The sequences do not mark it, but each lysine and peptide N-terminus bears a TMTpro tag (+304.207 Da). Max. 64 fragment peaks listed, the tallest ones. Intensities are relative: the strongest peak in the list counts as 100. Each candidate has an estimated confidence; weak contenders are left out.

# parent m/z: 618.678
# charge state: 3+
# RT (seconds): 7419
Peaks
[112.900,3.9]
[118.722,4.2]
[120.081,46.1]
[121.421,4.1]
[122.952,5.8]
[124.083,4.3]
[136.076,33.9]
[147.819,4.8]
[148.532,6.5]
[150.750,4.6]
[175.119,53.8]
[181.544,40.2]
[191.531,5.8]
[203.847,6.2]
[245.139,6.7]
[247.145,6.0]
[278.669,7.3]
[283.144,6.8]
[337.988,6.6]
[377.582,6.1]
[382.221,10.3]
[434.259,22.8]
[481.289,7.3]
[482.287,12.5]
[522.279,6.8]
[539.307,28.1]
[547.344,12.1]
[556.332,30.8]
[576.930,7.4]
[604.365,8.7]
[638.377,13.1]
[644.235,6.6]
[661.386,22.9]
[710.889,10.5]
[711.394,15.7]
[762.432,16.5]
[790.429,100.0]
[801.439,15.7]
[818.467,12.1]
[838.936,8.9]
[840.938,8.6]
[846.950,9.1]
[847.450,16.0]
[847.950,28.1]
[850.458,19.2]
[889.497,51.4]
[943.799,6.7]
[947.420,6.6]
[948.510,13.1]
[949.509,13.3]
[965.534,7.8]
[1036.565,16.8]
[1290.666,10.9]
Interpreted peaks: y1 175.119, y5 556.332, y5^2+ 278.669, y7 818.467, y8 965.534, y13^2+ 710.889, b1 434.259, b2 547.344, b3 604.365, b4 661.386, b5 790.429, b6 889.497, b7 1036.565, y4-NH3 482.287, y5-NH3 539.307, y6-NH3 638.377, y7-NH3 801.439, y8-NH3 948.510, y12-NH3 1290.666, a5 762.432, int VF 247.145, int GPAR 382.221, F immonium 120.081, Y immonium 136.076, y13^2+ isotope 711.394, y8-NH3 isotope 949.509
Best hit: ELGGEVFYVGPARR (very high)
PTMs: only the fixed ones; Molecular formula: C78[13C]7H133N21[15N]2O23; Theoretical neutral mass: 1853.0120 Da; Matched intensity: 70%; Bonds covered: 9 of 13; From protein: Neurocan core protein (Ncan, P55066); Taxon: Mus musculus; Observed mass: 1853.012 Da; Residues the ladder does not order: Y8-V9, G10-R13

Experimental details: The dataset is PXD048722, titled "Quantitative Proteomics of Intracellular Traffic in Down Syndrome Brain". The sample originates from Mus musculus. Cortex synaptic (Triton-insoluble) fraction; urea/thiourea extraction, barocycler trypsin digestion, TMTpro 16plex labelling, high-pH reversed-phase fractionation with concatenation; nanoLC C18 on Orbitrap Eclipse with FAIMS (CV -45/-60/-75), HCD MS2. The sample: strain: Ts65Dn x B6C3F1 offspring; material: cerebral cortex synaptic fraction; extract: Triton-insoluble synaptic fraction. Enzymatic digestion was performed using trypsin.